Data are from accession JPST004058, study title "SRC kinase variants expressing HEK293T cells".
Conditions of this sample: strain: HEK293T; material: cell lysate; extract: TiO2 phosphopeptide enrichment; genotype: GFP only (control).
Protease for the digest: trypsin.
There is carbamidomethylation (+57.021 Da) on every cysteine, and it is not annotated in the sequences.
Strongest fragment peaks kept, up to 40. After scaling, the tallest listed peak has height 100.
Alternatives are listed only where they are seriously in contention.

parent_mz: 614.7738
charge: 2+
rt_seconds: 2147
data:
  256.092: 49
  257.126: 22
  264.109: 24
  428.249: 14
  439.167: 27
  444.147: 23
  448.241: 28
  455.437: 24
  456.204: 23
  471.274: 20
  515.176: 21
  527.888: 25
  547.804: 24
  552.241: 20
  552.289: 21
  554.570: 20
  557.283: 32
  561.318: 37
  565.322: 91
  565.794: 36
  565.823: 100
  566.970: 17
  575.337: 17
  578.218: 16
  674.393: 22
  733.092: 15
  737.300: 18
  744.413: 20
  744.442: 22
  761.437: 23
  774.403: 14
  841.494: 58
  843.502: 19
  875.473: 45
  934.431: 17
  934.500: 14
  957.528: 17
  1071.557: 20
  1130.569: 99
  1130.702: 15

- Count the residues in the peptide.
  10 residues in total.

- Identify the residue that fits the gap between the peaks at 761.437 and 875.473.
  The spacing comes out at 114.036. That corresponds to asparagine (N), residue mass 114.043.

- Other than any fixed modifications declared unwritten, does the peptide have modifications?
  Yes (phosphorylation on S1).

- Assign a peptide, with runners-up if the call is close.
  - S(+79.97)EGNSLICLR | 0.99

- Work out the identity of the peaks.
  256.092 b(3)-H3PO4+, 875.473 y(7)+, 561.318 y(4)+, 565.794 parent-H3PO4++, 448.241 y(3)+, 761.437 y(6)+, 674.393 y(5)+, 744.413 y(6)-NH3+, 428.249 internal NSLI